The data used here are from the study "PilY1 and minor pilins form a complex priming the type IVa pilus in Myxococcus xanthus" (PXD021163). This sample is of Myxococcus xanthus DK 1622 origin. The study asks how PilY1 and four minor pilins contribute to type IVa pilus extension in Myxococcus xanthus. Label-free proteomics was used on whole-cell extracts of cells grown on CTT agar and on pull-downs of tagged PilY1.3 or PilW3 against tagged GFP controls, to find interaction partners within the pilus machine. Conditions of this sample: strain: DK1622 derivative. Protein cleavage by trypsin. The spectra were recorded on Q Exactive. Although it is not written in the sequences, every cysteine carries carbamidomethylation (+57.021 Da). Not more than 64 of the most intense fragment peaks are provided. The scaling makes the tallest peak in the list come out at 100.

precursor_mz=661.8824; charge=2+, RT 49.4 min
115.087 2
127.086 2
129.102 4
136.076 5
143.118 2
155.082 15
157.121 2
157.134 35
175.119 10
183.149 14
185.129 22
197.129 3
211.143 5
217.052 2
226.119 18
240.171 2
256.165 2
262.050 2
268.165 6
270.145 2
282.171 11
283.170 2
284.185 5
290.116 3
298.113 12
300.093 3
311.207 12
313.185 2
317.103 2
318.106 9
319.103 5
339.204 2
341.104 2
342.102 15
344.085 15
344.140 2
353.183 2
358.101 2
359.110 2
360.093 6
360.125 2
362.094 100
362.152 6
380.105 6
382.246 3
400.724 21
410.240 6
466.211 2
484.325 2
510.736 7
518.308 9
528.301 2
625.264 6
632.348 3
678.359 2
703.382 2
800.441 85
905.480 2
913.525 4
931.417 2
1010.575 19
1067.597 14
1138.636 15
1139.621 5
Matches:
1. AIAGPLPANPFVR, 99%
Calculated monoisotopic mass: 1321.7507 Da
Error: -0.3 ppm
Cleavages seen: 9 of 12
Source protein: Hydrolase (MXAN_1138, Q1DD75)
Organism: Myxococcus xanthus
Neutral mass: 1321.750 Da
Order taken from the database: A1-I2, P10-V12
Assigned peaks: 127.09 int. GP-28 | 155.08 int. GP | 157.13 a2 | 175.12 y1 | 183.15 int. PL-28 | 185.13 b2 | 211.14 int. PL | 226.12 int. AGP | 256.17 b3 | 268.17 int. GPL | 313.19 b4 | 339.20 int. IAGP | 382.25 a5 | 400.72 y7(2+) | 410.24 b5 | 518.31 y4 | 632.35 y5 | 703.38 y6 | 800.44 y7 | 913.53 y8 | 1010.58 y9 | 1067.60 y10 | 1138.64 y11